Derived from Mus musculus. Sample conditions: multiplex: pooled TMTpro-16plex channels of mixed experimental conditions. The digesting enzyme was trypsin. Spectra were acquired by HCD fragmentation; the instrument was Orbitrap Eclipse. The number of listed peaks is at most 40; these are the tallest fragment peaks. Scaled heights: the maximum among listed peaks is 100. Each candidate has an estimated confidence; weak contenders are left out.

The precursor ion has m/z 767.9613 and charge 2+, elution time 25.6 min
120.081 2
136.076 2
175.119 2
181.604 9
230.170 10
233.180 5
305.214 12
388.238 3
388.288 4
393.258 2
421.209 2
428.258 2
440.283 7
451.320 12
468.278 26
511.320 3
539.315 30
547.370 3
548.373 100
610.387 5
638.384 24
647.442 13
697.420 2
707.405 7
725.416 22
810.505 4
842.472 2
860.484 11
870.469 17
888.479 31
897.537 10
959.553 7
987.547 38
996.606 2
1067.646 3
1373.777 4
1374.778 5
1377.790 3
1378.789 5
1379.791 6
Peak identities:
* 136.076 = immonium Y
* 305.214 = intact tag
* 421.209 = internal-AVSY
* 440.283 = a1
* 451.320 = y1
* 468.278 = b1
* 511.320 = a2
* 539.315 = b2
* 548.373 = y2
* 610.387 = a3
* 638.384 = b3
* 647.442 = y3
* 697.420 = a4
* 707.405 = b4-H2O
* 725.416 = b4
* 810.505 = y4
* 860.484 = a5
* 870.469 = b5-H2O
* 888.479 = b5
* 897.537 = y5
* 959.553 = a6
* 987.547 = b6
* 996.606 = y6
* 1067.646 = y7
What it could be:
#1 [TMTpro]-YAVSYVPK[TMTpro]	secure, 99%
Formula: C61[13C]14H117N11[15N]4O18
Share of listed intensity explained: 85%
Backbone bonds with an ion: 7 of 7
Source protein: Filamin-C (Flnc, Q8VHX6)
Organism: Mus musculus
Order not fixed by the main ion series: none